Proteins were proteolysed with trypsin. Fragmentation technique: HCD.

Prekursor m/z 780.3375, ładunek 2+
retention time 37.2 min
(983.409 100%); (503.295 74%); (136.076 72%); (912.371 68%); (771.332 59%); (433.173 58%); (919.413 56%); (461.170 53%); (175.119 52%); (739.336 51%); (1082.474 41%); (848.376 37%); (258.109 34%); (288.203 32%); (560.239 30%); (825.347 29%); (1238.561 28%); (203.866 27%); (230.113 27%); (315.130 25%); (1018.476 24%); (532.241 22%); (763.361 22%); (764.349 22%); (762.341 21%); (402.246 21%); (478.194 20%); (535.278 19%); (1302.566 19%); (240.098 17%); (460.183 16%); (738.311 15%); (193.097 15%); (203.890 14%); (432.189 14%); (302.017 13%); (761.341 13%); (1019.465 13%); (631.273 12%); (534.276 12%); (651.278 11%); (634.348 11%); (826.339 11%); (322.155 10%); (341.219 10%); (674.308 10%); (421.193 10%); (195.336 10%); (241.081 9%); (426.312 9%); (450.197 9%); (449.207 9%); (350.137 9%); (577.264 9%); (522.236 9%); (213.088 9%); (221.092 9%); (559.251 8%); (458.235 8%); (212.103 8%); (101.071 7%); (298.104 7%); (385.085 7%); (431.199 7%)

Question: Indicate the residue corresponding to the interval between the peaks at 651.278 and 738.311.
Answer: The distance between the peaks is 87.033, which fits the residue mass of serine (S), 87.032.

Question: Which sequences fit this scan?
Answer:
  QEGYVASSSEAEM(ox)R (prob. 0.99)

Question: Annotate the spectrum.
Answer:
101.07,a1
136.08,Y immonium
175.12,y1
193.10,GY-CO internal
221.09,GY internal
230.11,a2
240.10,b2-H2O
241.08,b2-NH3
258.11,b2
298.10,b3-NH3
315.13,b3
322.16,y2
350.14,EGY internal
449.21,EGYV internal
450.20,a4
458.24,y4-CH4SO
460.18,b4-H2O
461.17,b4-NH3
478.19,b4
522.24,y4
559.25,b5-H2O
560.24,b5-NH3
577.26,b5
631.27,b6-NH3
651.28,y5
674.31,y6-CH4SO
738.31,y6
761.34,y7-CH4SO
771.33,prec-H2O^2+
825.35,y7
848.38,y8-CH4SO
912.37,y8
919.41,y9-CH4SO
983.41,y9
1018.48,y10-CH4SO
1082.47,y10
1238.56,y12-CH4SO
1302.57,y12